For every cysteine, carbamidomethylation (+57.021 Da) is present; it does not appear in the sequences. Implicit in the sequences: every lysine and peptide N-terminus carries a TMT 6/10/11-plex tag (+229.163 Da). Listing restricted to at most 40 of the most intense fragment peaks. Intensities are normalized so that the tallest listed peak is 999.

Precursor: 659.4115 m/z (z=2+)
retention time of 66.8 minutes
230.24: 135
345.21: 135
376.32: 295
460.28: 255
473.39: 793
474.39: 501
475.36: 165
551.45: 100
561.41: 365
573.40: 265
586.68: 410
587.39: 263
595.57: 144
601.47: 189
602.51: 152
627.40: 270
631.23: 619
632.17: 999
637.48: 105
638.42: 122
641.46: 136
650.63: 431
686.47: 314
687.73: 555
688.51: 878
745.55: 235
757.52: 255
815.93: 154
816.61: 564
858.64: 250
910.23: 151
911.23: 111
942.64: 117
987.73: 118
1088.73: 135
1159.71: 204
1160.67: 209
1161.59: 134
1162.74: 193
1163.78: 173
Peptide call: TELLAGQK, probability 0.99
Modified residues: only the fixed ones
Molecular formula: C53[13C]8H106N12[15N]2O17
Error: +1.1 ppm
Bond coverage: 6 of 7
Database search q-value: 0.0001
Protein's organism: Homo sapiens
Measured neutral mass: 1316.808 Da
Stretches of unproven order: G6-Q7
Peak identities:
230.24: 135 ?
345.21: 135 ?
376.32: 295 y1
460.28: 255 b2
473.39: 793 ?
474.39: 501 ?
475.36: 165 ?
551.45: 100 ?
561.41: 365 y3
573.40: 265 b3
586.68: 410 ?
587.39: 263 ?
595.57: 144 ?
601.47: 189 ?
602.51: 152 ?
627.40: 270 ?
631.23: 619 ?
632.17: 999 ?
637.48: 105 ?
638.42: 122 ?
641.46: 136 ?
650.63: 431 precursor-18^2+
686.47: 314 b4
687.73: 555 ?
688.51: 878 ?
745.55: 235 y5
757.52: 255 b5
815.93: 154 ?
816.61: 564 ?
858.64: 250 y6
910.23: 151 ?
911.23: 111 ?
942.64: 117 b7
987.73: 118 y7
1088.73: 135 ?
1159.71: 204 ?
1160.67: 209 ?
1161.59: 134 ?
1162.74: 193 ?
1163.78: 173 ?

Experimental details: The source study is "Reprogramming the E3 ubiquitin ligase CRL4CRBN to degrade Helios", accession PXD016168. organism=Homo sapiens. Recorded for this sample: run type: fraction series; strain: Jurkat; material: cells; health: T-cell acute lymphoblastic leukemia cell line; time: 4 hours; tmt channels: vehicle (DMSO) x3, ALV1 1 µM, ALV2 1 µM; fraction: 19. The protease used was trypsin. The instrument was Orbitrap Fusion Lumos, and the fragmentation method was CID. Fragment masses are of low resolution, good to about 0.5 m/z.